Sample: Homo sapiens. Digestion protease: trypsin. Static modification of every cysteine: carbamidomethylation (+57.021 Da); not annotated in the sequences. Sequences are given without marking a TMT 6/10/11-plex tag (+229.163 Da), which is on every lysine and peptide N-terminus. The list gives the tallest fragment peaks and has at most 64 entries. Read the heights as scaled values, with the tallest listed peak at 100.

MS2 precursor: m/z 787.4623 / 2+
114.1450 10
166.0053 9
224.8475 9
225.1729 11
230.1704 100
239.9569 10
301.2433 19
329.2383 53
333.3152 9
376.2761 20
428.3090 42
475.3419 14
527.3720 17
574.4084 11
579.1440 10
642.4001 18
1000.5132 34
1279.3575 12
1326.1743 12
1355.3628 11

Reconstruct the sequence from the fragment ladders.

The precursor at m/z 787.4623 with charge 2+ has a neutral mass of 1572.910 Da.

From a start of water plus a proton (19.018), the y ions read from the C-terminal end:
y1 376.2761: +357.2583 = K(+229.16)
y2 475.3419: +99.0658 = V
y3 574.4084: +99.0665 = V
The last y ion falls 999.51 short of MH+, which corresponds to a gap, not read here

b ions, from the N-terminus, starting at a proton (1.007):
b1 329.2383: +328.2310 = V with the terminal +229.16
b2 428.3090: +99.0707 = V
b3 527.3720: +99.0630 = V
b4 642.4001: +115.0281 = D
b 1000.5132: +358.1131 = a gap, not read here
Last b -> MH+ - H2O (whole peptide): 555.39 = a gap, not read here

These steps get as far as VVVD[gap 358.1131]VVK, leaving the gaps open.

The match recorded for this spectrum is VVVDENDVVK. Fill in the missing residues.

- END: calculated 358.112, observed 358.1131
Total: 1572.913 Da calculated, 1572.910 Da from the precursor.

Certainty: 0.99
Assigned peaks:
| m/z | ion |
|---|---|
| 230.1704 | cleaved tag |
| 301.2433 | a1 |
| 329.2383 | b1 |
| 376.2761 | y1 |
| 428.3090 | b2 |
| 475.3419 | y2 |
| 527.3720 | b3 |
| 574.4084 | y3 |
| 642.4001 | b4 |
| 1000.5132 | b7 |